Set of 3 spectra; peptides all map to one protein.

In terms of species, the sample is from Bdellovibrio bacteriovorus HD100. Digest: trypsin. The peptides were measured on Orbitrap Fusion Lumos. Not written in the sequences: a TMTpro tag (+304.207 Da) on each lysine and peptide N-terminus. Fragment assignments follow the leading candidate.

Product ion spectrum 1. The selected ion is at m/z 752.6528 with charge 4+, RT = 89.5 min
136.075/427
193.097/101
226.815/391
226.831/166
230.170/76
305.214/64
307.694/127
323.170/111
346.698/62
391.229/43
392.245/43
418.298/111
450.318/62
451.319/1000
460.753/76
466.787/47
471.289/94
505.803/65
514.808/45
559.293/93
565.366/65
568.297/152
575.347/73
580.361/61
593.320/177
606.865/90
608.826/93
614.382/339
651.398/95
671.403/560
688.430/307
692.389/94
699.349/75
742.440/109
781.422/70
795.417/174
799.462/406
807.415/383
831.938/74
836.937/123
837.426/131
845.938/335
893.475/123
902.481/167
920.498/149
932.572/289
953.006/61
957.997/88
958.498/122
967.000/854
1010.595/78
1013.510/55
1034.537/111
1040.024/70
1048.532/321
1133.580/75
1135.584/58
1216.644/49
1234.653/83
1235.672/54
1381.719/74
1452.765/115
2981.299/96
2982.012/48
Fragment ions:
y(1) 451.319
y(2) 614.382
y(2)^2 307.694
y(3) 671.403
y(4) 742.440
y(5) 799.462
b(1) 392.245
b(3) 593.320
b(4) 692.389
b(5) 807.415
b(6) 920.498
b(7) 1034.537
b(8) 1135.584
b(9) 1234.653
b(10) 1381.719
b(11) 1452.765
b(12)^2 795.417
b(13)^2 845.938
b(14)^2 902.481
b(15)^2 967.000
b(16)^2 1048.532
b(18)^2 1133.580
b(9)-H2O 1216.644
b(13)-H2O^2 836.937
b(13)-NH3^2 837.426
b(14)-H2O^2 893.475
b(15)-H2O^2 957.997
b(16)-NH3^2 1040.024
imm(Y) 136.075
cleaved tag 305.214
b(15)-H2O^2+i 958.498
Best candidate: SSNVDLNTVFAHTIEYIGAGYK
Match confidence: 99%
Likely interfering peptide: GVNLPGVSIALPALAEK [z=3] - b(3) 575.347, y(2) 580.361, y(3) 651.398, b(4) 688.430, y(6) 932.572

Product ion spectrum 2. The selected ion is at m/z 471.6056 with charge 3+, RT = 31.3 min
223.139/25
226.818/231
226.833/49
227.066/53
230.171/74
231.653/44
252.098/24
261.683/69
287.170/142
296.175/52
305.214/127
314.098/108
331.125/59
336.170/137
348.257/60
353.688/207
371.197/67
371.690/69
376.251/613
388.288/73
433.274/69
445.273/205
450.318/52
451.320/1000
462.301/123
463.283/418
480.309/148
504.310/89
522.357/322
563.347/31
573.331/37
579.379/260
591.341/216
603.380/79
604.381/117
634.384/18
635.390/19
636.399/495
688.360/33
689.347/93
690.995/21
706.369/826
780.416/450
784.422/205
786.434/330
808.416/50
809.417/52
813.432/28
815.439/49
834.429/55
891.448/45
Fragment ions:
y(1) 451.320
y(2) 522.357
y(2)^2 261.683
y(3) 579.379
y(4) 636.399
b(1) 376.251
b(2) 463.283
b(3) 591.341
b(4) 706.369
b(6) 834.429
b(7) 891.448
b(2)-H2O 445.273
b(3)-H2O 573.331
b(4)-H2O 688.360
b(4)-NH3 689.347
a(1) 348.257
a(3) 563.347
int. SQD 331.125
cleaved tag 305.214
Best candidate: ASQDAGGAK
Match confidence: 99%

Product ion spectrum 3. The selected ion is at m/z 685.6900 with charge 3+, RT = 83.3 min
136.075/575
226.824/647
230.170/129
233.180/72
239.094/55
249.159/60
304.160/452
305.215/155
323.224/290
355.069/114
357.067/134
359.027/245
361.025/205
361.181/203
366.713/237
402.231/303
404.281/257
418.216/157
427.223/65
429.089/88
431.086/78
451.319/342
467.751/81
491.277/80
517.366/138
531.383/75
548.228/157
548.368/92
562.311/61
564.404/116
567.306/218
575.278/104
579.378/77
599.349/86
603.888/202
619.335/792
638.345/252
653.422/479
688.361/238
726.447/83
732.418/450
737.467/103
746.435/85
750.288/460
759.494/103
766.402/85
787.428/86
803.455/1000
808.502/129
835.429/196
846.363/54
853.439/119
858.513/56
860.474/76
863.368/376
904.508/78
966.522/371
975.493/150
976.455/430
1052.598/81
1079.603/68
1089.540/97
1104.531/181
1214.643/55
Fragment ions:
y(2) 304.160
y(4) 548.228
y(6) 750.288
y(7) 863.368
y(8) 976.455
y(9) 1089.540
b(2) 491.277
b(3) 562.311
b(4) 619.335
b(5) 732.418
b(6) 803.455
b(7) 966.522
b(8) 1079.603
imm(Y) 136.075
cleaved tag 305.215
Best candidate: ADAGIAYIIISDEDER
Match confidence: 99%

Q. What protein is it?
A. VWFA domain-containing protein (Bd0625, Q6MQ58).

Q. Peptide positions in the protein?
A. SSNVDLNTVFAHTIEYIGAGYK (165-186), ADAGIAYIIISDEDER (217-232), ASQDAGGAK (289-297).

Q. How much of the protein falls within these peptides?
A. Sequence coverage is 11% (47 of 423 residues).